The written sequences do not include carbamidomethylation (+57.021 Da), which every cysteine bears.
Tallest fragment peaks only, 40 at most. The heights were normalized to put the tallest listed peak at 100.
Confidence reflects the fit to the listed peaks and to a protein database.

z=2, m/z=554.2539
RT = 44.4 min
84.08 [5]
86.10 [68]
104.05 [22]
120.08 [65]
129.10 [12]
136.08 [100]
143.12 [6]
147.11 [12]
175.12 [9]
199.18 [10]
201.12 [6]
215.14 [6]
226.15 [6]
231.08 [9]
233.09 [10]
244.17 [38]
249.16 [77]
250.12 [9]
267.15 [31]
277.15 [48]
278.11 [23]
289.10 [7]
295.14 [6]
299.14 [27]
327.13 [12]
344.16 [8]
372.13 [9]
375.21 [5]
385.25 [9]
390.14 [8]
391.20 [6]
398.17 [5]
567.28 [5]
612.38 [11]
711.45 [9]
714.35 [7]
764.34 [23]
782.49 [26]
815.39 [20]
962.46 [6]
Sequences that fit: {"[+27.9949]-AMICQTMPK": "85%"}
Bonds covered: 5 of 8
From protein: Uncharacterized protein (PSYICH_LOCUS2983, A0A9P0CMK9)
Location: 179-187
Species: Psylliodes chrysocephalus
Measured neutral mass: 1106.493 Da
Order taken from the database: A1-M2, C4-T6
What each peak is:
84.08 [5] (imm(K-NH3))
86.10 [68] (imm(L/I))
104.05 [22] (imm(M))
120.08 [65] (none)
129.10 [12] (y1-H2O)
136.08 [100] (none)
143.12 [6] (none)
147.11 [12] (y1)
175.12 [9] (none)
199.18 [10] (none)
201.12 [6] (none)
215.14 [6] (none)
226.15 [6] (y2-H2O)
231.08 [9] (b2)
233.09 [10] (none)
244.17 [38] (y2)
249.16 [77] (none)
250.12 [9] (none)
267.15 [31] (none)
277.15 [48] (none)
278.11 [23] (none)
289.10 [7] (none)
295.14 [6] (none)
299.14 [27] (none)
327.13 [12] (none)
344.16 [8] (b3)
372.13 [9] (int. CQT-H2O)
375.21 [5] (y3)
385.25 [9] (none)
390.14 [8] (int. CQT)
391.20 [6] (none)
398.17 [5] (none)
567.28 [5] (none)
612.38 [11] (none)
711.45 [9] (none)
714.35 [7] (none)
764.34 [23] (y6)
782.49 [26] (none)
815.39 [20] (none)
962.46 [6] (none)

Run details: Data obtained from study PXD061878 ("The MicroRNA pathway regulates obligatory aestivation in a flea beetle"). Taxonomy: Psylliodes chrysocephalus. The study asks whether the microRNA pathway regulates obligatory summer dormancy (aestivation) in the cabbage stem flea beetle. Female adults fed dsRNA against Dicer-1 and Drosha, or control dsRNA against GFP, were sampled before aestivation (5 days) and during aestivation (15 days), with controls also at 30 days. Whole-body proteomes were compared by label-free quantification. Cleaved with trypsin. Fragmentation was carried out by HCD, with Q Exactive as the instrument.